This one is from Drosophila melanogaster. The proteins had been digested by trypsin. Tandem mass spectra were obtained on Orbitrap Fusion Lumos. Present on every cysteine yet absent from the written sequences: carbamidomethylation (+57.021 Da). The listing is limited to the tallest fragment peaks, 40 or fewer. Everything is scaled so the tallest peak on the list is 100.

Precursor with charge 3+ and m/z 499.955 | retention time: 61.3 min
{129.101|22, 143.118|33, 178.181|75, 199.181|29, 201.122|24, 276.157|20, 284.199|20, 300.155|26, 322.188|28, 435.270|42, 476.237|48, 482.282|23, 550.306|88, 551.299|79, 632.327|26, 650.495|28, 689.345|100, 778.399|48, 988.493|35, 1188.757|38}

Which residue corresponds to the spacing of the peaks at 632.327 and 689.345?
Observed 57.018, residue mass 57.021, matched to glycine (G).

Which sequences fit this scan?
GIILIGEIGGVAEEK
Est. probability: 99%
Competing matches: none

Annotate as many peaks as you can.
276.157 y2 | 476.237 y4 | 632.327 y6 | 689.345 y7 | 988.493 y10 | 551.299 y11^2+ | 284.199 b3 | 129.101 y1-18 | 143.118 a2 | 300.155 IGE internal

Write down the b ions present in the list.
b3.

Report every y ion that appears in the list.
y2, y4, y6, y7, y10 and y11.

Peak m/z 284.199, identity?
m/z 284.199 is identified as b3, representing the first 3 residues (GII), charge 1+.

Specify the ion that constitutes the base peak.
You are looking at y7 at m/z 689.345, which corresponds to the last 7 residues (GGVAEEK), charge 1+.